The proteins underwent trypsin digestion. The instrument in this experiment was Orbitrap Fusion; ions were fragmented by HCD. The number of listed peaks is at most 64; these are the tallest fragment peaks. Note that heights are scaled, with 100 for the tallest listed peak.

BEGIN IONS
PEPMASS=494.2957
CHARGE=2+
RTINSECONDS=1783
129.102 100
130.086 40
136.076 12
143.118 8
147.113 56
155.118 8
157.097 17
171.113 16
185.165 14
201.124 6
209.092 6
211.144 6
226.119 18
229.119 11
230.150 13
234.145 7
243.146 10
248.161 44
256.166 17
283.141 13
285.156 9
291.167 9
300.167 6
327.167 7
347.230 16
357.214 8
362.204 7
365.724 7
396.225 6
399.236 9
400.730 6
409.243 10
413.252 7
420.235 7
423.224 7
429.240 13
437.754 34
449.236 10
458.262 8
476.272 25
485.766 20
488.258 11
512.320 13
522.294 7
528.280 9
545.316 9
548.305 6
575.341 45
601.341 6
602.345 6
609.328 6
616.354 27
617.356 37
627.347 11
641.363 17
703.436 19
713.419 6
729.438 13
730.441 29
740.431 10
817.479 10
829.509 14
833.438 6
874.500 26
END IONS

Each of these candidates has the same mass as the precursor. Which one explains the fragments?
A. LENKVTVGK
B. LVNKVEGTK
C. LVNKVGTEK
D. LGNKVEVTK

Candidate D: LGNKVEVTK. In terms of matched b and y ions, the counts are 3 for A, 5 for B, 3 for C and 16 for D.

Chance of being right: 0.99
Peak identities: y1 = 147.113 | y2 = 248.161 | y3 = 347.230 | y4 = 476.272 | y5 = 575.341 | y6 = 703.436 | y7 = 817.479 | y7^2 = 409.243 | y8 = 874.500 | y8^2 = 437.754 | b2 = 171.113 | b3 = 285.156 | b4 = 413.252 | b5 = 512.320 | b6 = 641.363 | b7 = 740.431 | y1-H2O = 129.102 | y1-NH3 = 130.086 | y2-H2O = 230.150 | y4-H2O = 458.262 | y7-NH3^2 = 400.730 | y8-NH3^2 = 429.240 | b4-NH3 = 396.225 | b7-NH3^2 = 362.204 | a2 = 143.118 | internal VT = 201.124 | internal VE = 229.119 | internal NK = 243.146 | internal GNK = 300.167 | internal KVE = 357.214 | internal GNKV = 399.236
Probably co-isolated: GVVIAQNRK (2+, m/z 492.80): b2 = 157.097 | b3 = 256.166 | y4 = 545.316 | y5 = 616.354 | y6 = 729.438